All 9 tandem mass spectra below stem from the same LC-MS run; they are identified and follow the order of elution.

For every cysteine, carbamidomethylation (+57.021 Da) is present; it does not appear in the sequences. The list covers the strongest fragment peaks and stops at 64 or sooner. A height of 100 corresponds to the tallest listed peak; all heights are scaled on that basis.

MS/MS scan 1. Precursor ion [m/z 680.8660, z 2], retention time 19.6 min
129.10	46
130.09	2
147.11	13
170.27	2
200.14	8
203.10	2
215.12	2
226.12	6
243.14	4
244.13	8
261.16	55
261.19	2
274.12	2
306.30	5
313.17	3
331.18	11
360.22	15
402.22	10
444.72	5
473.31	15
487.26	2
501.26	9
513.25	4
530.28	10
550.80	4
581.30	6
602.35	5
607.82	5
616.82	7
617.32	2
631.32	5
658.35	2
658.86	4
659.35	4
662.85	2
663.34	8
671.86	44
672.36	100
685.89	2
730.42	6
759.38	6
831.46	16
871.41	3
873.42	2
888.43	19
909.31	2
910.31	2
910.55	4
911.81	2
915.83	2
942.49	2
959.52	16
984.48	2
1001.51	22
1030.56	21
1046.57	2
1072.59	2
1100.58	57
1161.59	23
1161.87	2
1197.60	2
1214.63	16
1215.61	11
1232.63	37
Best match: KAMAQTQELVNK (very high)
Peaks accounted for:
129.10	46 (y1-H2O)
130.09	2 (y1-NH3)
147.11	13 (y1)
170.27	2 (?)
200.14	8 (b2)
203.10	2 (?)
215.12	2 (?)
226.12	6 (?)
243.14	4 (?)
244.13	8 (y2-NH3)
261.16	55 (y2)
261.19	2 (?)
274.12	2 (int AMA)
306.30	5 (?)
313.17	3 (b3-H2O)
331.18	11 (b3)
360.22	15 (y3)
402.22	10 (b4)
444.72	5 (b8++)
473.31	15 (y4)
487.26	2 (?)
501.26	9 (b9++)
513.25	4 (b5-NH3)
530.28	10 (b5)
550.80	4 (b10++)
581.30	6 (y10++)
602.35	5 (y5)
607.82	5 (b11++)
616.82	7 (y11++)
617.32	2 (?)
631.32	5 (b6)
658.35	2 (?)
658.86	4 (?)
659.35	4 (?)
662.85	2 (?)
663.34	8 (?)
671.86	44 (prec-H2O++)
672.36	100 (prec-NH3++)
685.89	2 (?)
730.42	6 (y6)
759.38	6 (b7)
831.46	16 (y7)
871.41	3 (b8-NH3)
873.42	2 (?)
888.43	19 (b8)
909.31	2 (?)
910.31	2 (?)
910.55	4 (?)
911.81	2 (?)
915.83	2 (?)
942.49	2 (y8-NH3)
959.52	16 (y8)
984.48	2 (b9-NH3)
1001.51	22 (b9)
1030.56	21 (y9)
1046.57	2 (?)
1072.59	2 (a10)
1100.58	57 (b10)
1161.59	23 (y10)
1161.87	2 (?)
1197.60	2 (b11-NH3)
1214.63	16 (b11)
1215.61	11 (y11-NH3)
1232.63	37 (y11)

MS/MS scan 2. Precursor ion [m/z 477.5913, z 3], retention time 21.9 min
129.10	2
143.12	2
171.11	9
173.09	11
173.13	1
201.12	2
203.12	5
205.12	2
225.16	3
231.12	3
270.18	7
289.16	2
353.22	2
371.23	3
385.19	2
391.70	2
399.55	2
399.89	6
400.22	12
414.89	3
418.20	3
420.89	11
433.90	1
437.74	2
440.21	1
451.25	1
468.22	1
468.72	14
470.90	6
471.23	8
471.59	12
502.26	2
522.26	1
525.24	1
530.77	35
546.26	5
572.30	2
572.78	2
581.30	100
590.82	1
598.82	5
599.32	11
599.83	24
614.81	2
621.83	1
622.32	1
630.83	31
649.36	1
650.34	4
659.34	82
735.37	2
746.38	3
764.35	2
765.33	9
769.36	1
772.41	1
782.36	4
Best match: LGVTGEKSLQENR (very high)
Peaks accounted for:
129.10	2 (?)
143.12	2 (a2)
171.11	9 (b2)
173.09	11 (?)
173.13	1 (int VT-CO)
201.12	2 (int VT)
203.12	5 (?)
205.12	2 (?)
225.16	3 (?)
231.12	3 (?)
270.18	7 (b3)
289.16	2 (y2)
353.22	2 (b4-H2O)
371.23	3 (b4)
385.19	2 (?)
391.70	2 (?)
399.55	2 (?)
399.89	6 (?)
400.22	12 (?)
414.89	3 (?)
418.20	3 (y3)
420.89	11 (y11+++)
433.90	1 (?)
437.74	2 (y7++)
440.21	1 (?)
451.25	1 (?)
468.22	1 (?)
468.72	14 (?)
470.90	6 (?)
471.23	8 (?)
471.59	12 (prec-H2O+++)
502.26	2 (y8++)
522.26	1 (y9-NH3++)
525.24	1 (?)
530.77	35 (y9++)
546.26	5 (y4)
572.30	2 (y10-H2O++)
572.78	2 (y10-NH3++)
581.30	100 (y10++)
590.82	1 (?)
598.82	5 (?)
599.32	11 (?)
599.83	24 (?)
614.81	2 (?)
621.83	1 (y11-H2O++)
622.32	1 (y11-NH3++)
630.83	31 (y11++)
649.36	1 (?)
650.34	4 (y12-H2O++)
659.34	82 (y5)
735.37	2 (?)
746.38	3 (y6)
764.35	2 (?)
765.33	9 (?)
769.36	1 (?)
772.41	1 (b8)
782.36	4 (?)

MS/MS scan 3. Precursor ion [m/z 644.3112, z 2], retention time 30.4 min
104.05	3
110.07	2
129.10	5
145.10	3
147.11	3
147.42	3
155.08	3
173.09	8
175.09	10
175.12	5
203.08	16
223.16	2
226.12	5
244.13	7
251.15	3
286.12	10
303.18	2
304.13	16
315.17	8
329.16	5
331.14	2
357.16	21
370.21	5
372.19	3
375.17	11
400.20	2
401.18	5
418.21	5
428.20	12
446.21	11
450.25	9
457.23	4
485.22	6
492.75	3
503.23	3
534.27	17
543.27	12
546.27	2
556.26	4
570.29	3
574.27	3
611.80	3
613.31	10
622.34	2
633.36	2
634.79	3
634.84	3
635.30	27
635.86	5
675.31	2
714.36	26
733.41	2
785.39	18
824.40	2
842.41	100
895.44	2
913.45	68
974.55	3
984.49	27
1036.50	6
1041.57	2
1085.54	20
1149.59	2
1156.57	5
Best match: MATAAGATYFQR (very high)
Peaks accounted for:
104.05	3 (imm. M)
110.07	2 (?)
129.10	5 (?)
145.10	3 (int AT-CO)
147.11	3 (?)
147.42	3 (?)
155.08	3 (int AT-H2O)
173.09	8 (int AT)
175.09	10 (a2)
175.12	5 (y1)
203.08	16 (b2)
223.16	2 (?)
226.12	5 (int ATA-H2O)
244.13	7 (int ATA)
251.15	3 (?)
286.12	10 (b3-H2O)
303.18	2 (y2)
304.13	16 (b3)
315.17	8 (int ATAA)
329.16	5 (?)
331.14	2 (?)
357.16	21 (b4-H2O)
370.21	5 (?)
372.19	3 (?)
375.17	11 (b4)
400.20	2 (?)
401.18	5 (?)
418.21	5 (a5)
428.20	12 (b5-H2O)
446.21	11 (b5)
450.25	9 (y3)
457.23	4 (y8++)
485.22	6 (b6-H2O)
492.75	3 (y9++)
503.23	3 (b6)
534.27	17 (y10-H2O++)
543.27	12 (y10++)
546.27	2 (a7)
556.26	4 (b7-H2O)
570.29	3 (?)
574.27	3 (b7)
611.80	3 (?)
613.31	10 (y4)
622.34	2 (?)
633.36	2 (?)
634.79	3 (?)
634.84	3 (?)
635.30	27 (prec-H2O++)
635.86	5 (?)
675.31	2 (b8)
714.36	26 (y5)
733.41	2 (?)
785.39	18 (y6)
824.40	2 (y7-H2O)
842.41	100 (y7)
895.44	2 (y8-H2O)
913.45	68 (y8)
974.55	3 (?)
984.49	27 (y9)
1036.50	6 (?)
1041.57	2 (?)
1085.54	20 (y10)
1149.59	2 (?)
1156.57	5 (y11)

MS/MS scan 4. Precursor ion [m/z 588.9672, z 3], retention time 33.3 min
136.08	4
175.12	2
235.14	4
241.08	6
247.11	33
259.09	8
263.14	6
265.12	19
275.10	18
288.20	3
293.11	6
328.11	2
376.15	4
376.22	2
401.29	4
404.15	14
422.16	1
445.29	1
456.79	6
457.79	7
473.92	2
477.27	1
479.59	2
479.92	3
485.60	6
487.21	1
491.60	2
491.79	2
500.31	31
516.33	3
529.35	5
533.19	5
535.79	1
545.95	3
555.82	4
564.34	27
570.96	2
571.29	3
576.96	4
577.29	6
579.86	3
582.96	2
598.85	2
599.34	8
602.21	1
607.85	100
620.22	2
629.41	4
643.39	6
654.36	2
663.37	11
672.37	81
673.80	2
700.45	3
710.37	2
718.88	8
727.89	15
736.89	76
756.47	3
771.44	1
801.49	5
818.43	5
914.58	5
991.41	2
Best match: EYEESQSRLNQILR (very high)
Peaks accounted for:
136.08	4 (imm. Y)
175.12	2 (y1)
235.14	4 (?)
241.08	6 (int EE-H2O)
247.11	33 (?)
259.09	8 (int EE)
263.14	6 (?)
265.12	19 (a2)
275.10	18 (b2-H2O)
288.20	3 (y2)
293.11	6 (b2)
328.11	2 (?)
376.15	4 (?)
376.22	2 (?)
401.29	4 (y3)
404.15	14 (b3-H2O)
422.16	1 (b3)
445.29	1 (?)
456.79	6 (y7++)
457.79	7 (?)
473.92	2 (?)
477.27	1 (?)
479.59	2 (?)
479.92	3 (?)
485.60	6 (?)
487.21	1 (?)
491.60	2 (y12+++)
491.79	2 (y8-NH3++)
500.31	31 (y8++)
516.33	3 (?)
529.35	5 (y4)
533.19	5 (b4-H2O)
535.79	1 (?)
545.95	3 (y13+++)
555.82	4 (y9-NH3++)
564.34	27 (y9++)
570.96	2 (?)
571.29	3 (?)
576.96	4 (?)
577.29	6 (?)
579.86	3 (?)
582.96	2 (prec-H2O+++)
598.85	2 (y10-H2O++)
599.34	8 (y10-NH3++)
602.21	1 (?)
607.85	100 (y10++)
620.22	2 (b5-H2O)
629.41	4 (?)
643.39	6 (y5)
654.36	2 (?)
663.37	11 (y11-H2O++)
672.37	81 (y11++)
673.80	2 (b11-H2O++)
700.45	3 (?)
710.37	2 (?)
718.88	8 (?)
727.89	15 (y12-H2O++)
736.89	76 (y12++)
756.47	3 (y6)
771.44	1 (?)
801.49	5 (?)
818.43	5 (y13++)
914.58	5 (?)
991.41	2 (b8-H2O)

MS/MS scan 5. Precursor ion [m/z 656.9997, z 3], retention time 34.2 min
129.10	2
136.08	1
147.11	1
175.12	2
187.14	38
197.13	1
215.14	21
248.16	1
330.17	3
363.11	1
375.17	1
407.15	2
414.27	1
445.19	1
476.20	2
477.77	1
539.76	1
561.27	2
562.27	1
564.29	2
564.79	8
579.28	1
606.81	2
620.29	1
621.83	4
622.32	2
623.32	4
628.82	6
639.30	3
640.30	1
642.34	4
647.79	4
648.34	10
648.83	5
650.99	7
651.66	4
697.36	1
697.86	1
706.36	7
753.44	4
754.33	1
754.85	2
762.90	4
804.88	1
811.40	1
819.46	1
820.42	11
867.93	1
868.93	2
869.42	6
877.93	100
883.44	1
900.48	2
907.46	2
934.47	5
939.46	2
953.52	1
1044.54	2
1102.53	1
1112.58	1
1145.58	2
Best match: TLDDLQAEEDKVNHLTK (very high)
Peaks accounted for:
129.10	2 (y1-H2O)
136.08	1 (?)
147.11	1 (y1)
175.12	2 (?)
187.14	38 (a2)
197.13	1 (b2-H2O)
215.14	21 (b2)
248.16	1 (y2)
330.17	3 (b3)
363.11	1 (?)
375.17	1 (?)
407.15	2 (?)
414.27	1 (?)
445.19	1 (b4)
476.20	2 (?)
477.77	1 (y8++)
539.76	1 (?)
561.27	2 (?)
562.27	1 (?)
564.29	2 (?)
564.79	8 (?)
579.28	1 (?)
606.81	2 (y10++)
620.29	1 (?)
621.83	4 (?)
622.32	2 (?)
623.32	4 (y16+++)
628.82	6 (?)
639.30	3 (?)
640.30	1 (?)
642.34	4 (y11++)
647.79	4 (?)
648.34	10 (?)
648.83	5 (?)
650.99	7 (prec-H2O+++)
651.66	4 (?)
697.36	1 (y12-H2O++)
697.86	1 (y12-NH3++)
706.36	7 (y12++)
753.44	4 (?)
754.33	1 (?)
754.85	2 (?)
762.90	4 (y13++)
804.88	1 (b14++)
811.40	1 (?)
819.46	1 (?)
820.42	11 (y14++)
867.93	1 (?)
868.93	2 (y15-H2O++)
869.42	6 (y15-NH3++)
877.93	100 (y15++)
883.44	1 (?)
900.48	2 (?)
907.46	2 (?)
934.47	5 (y16++)
939.46	2 (?)
953.52	1 (?)
1044.54	2 (?)
1102.53	1 (?)
1112.58	1 (?)
1145.58	2 (?)

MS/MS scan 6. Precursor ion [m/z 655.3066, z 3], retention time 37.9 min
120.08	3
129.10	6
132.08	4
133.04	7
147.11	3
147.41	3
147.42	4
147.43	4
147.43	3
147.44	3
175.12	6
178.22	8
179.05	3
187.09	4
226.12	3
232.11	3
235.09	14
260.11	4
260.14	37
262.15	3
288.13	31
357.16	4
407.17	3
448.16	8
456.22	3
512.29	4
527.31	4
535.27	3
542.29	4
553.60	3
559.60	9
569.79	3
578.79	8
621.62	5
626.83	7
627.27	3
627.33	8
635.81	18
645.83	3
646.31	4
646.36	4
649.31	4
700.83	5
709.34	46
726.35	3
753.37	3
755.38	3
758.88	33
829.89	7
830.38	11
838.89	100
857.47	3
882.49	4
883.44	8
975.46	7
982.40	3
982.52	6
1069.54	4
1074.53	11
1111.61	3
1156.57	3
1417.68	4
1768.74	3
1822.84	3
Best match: TWCVFNSSVQQDHLSR (very high)
Peaks accounted for:
120.08	3 (imm. F)
129.10	6 (?)
132.08	4 (?)
133.04	7 (imm. C(cam))
147.11	3 (?)
147.41	3 (?)
147.42	4 (?)
147.43	4 (?)
147.43	3 (?)
147.44	3 (?)
175.12	6 (y1)
178.22	8 (?)
179.05	3 (?)
187.09	4 (?)
226.12	3 (?)
232.11	3 (int CV-CO)
235.09	14 (?)
260.11	4 (int CV)
260.14	37 (a2)
262.15	3 (y2)
288.13	31 (b2)
357.16	4 (?)
407.17	3 (int CVF)
448.16	8 (b3)
456.22	3 (?)
512.29	4 (y4)
527.31	4 (?)
535.27	3 (y9++)
542.29	4 (?)
553.60	3 (?)
559.60	9 (y14+++)
569.79	3 (y10-H2O++)
578.79	8 (y10++)
621.62	5 (y15+++)
626.83	7 (?)
627.27	3 (?)
627.33	8 (y5)
635.81	18 (y11++)
645.83	3 (?)
646.31	4 (?)
646.36	4 (?)
649.31	4 (?)
700.83	5 (y12-NH3++)
709.34	46 (y12++)
726.35	3 (?)
753.37	3 (?)
755.38	3 (y6)
758.88	33 (y13++)
829.89	7 (y14-H2O++)
830.38	11 (y14-NH3++)
838.89	100 (y14++)
857.47	3 (?)
882.49	4 (?)
883.44	8 (y7)
975.46	7 (?)
982.40	3 (b8)
982.52	6 (?)
1069.54	4 (y9)
1074.53	11 (?)
1111.61	3 (?)
1156.57	3 (y10)
1417.68	4 (y12)
1768.74	3 (?)
1822.84	3 (?)

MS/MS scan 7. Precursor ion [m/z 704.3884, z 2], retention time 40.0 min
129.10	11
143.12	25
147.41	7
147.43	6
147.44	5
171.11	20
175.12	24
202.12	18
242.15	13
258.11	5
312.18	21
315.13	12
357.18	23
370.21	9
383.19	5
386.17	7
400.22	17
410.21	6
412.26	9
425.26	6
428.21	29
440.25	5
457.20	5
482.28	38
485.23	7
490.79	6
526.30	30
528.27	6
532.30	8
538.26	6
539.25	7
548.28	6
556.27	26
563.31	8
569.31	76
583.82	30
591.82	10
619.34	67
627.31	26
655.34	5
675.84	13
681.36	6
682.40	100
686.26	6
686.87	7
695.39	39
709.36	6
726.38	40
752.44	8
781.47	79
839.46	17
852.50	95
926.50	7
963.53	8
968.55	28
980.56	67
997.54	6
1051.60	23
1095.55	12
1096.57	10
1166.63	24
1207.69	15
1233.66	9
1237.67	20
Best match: GIADAQAVLSGLHR (very high)
Peaks accounted for:
129.10	11 (?)
143.12	25 (a2)
147.41	7 (?)
147.43	6 (?)
147.44	5 (?)
171.11	20 (b2)
175.12	24 (y1)
202.12	18 (?)
242.15	13 (b3)
258.11	5 (int ADA)
312.18	21 (y2)
315.13	12 (int DAQ)
357.18	23 (b4)
370.21	9 (int AQAV)
383.19	5 (?)
386.17	7 (int ADAQ)
400.22	17 (a5)
410.21	6 (b5-H2O)
412.26	9 (int QAVL)
425.26	6 (y3)
428.21	29 (b5)
440.25	5 (?)
457.20	5 (?)
482.28	38 (y4)
485.23	7 (?)
490.79	6 (y9++)
526.30	30 (y10++)
528.27	6 (a6)
532.30	8 (?)
538.26	6 (b6-H2O)
539.25	7 (b6-NH3)
548.28	6 (?)
556.27	26 (b6)
563.31	8 (?)
569.31	76 (y5)
583.82	30 (y11++)
591.82	10 (?)
619.34	67 (y12++)
627.31	26 (b7)
655.34	5 (?)
675.84	13 (?)
681.36	6 (?)
682.40	100 (y6)
686.26	6 (?)
686.87	7 (?)
695.39	39 (prec-H2O++)
709.36	6 (b8-NH3)
726.38	40 (b8)
752.44	8 (?)
781.47	79 (y7)
839.46	17 (b9)
852.50	95 (y8)
926.50	7 (b10)
963.53	8 (y9-NH3)
968.55	28 (?)
980.56	67 (y9)
997.54	6 (?)
1051.60	23 (y10)
1095.55	12 (?)
1096.57	10 (?)
1166.63	24 (y11)
1207.69	15 (?)
1233.66	9 (b13)
1237.67	20 (y12)

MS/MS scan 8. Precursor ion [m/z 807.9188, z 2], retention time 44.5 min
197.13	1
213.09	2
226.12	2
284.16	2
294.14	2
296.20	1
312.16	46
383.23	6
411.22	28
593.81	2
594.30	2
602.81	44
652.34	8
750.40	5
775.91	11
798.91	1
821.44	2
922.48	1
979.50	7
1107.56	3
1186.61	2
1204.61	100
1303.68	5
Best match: DPVVPQGTAPLMFSR (very high)
Peaks accounted for:
197.13	1 (int PV)
213.09	2 (b2)
226.12	2 (int PQ)
284.16	2 (a3)
294.14	2 (b3-H2O)
296.20	1 (int PVV)
312.16	46 (b3)
383.23	6 (a4)
411.22	28 (b4)
593.81	2 (y11-H2O++)
594.30	2 (y11-NH3++)
602.81	44 (y11++)
652.34	8 (y12++)
750.40	5 (y6)
775.91	11 (?)
798.91	1 (prec-H2O++)
821.44	2 (y7)
922.48	1 (y8)
979.50	7 (y9)
1107.56	3 (y10)
1186.61	2 (y11-H2O)
1204.61	100 (y11)
1303.68	5 (y12)

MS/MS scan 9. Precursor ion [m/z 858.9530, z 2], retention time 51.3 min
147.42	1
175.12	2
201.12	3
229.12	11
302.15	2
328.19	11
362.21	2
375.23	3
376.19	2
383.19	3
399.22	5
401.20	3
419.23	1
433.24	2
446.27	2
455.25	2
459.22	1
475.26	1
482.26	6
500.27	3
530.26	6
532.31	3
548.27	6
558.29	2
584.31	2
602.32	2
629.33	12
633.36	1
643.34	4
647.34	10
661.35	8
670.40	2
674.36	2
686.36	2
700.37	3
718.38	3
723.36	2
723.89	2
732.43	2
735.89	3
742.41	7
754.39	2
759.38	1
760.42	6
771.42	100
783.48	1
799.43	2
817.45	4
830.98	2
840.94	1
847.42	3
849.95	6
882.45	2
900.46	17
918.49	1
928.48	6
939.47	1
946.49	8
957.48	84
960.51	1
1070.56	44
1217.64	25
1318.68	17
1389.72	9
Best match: VEVATFLGEPPMASLR (very high)
Peaks accounted for:
147.42	1 (?)
175.12	2 (y1)
201.12	3 (a2)
229.12	11 (b2)
302.15	2 (?)
328.19	11 (b3)
362.21	2 (int TFL)
375.23	3 (y3)
376.19	2 (?)
383.19	3 (?)
399.22	5 (b4)
401.20	3 (int EVAT)
419.23	1 (int VATF)
433.24	2 (int ATFL)
446.27	2 (y4)
455.25	2 (?)
459.22	1 (?)
475.26	1 (?)
482.26	6 (b5-H2O)
500.27	3 (b5)
530.26	6 (?)
532.31	3 (?)
548.27	6 (?)
558.29	2 (?)
584.31	2 (?)
602.32	2 (?)
629.33	12 (b6-H2O)
633.36	1 (?)
643.34	4 (?)
647.34	10 (b6)
661.35	8 (?)
670.40	2 (?)
674.36	2 (y6)
686.36	2 (y13-H2O++)
700.37	3 (?)
718.38	3 (?)
723.36	2 (?)
723.89	2 (?)
732.43	2 (a7)
735.89	3 (y14-H2O++)
742.41	7 (b7-H2O)
754.39	2 (y7-NH3)
759.38	1 (?)
760.42	6 (b7)
771.42	100 (y7)
783.48	1 (?)
799.43	2 (b8-H2O)
817.45	4 (b8)
830.98	2 (?)
840.94	1 (?)
847.42	3 (?)
849.95	6 (prec-H2O++)
882.45	2 (y8-H2O)
900.46	17 (y8)
918.49	1 (a9)
928.48	6 (b9-H2O)
939.47	1 (y9-H2O)
946.49	8 (b9)
957.48	84 (y9)
960.51	1 (?)
1070.56	44 (y10)
1217.64	25 (y11)
1318.68	17 (y12)
1389.72	9 (y13)

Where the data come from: Recorded for this sample: run type: standard. MS/MS fragmentation: HCD. No biological sample was used; the peptides were synthesised.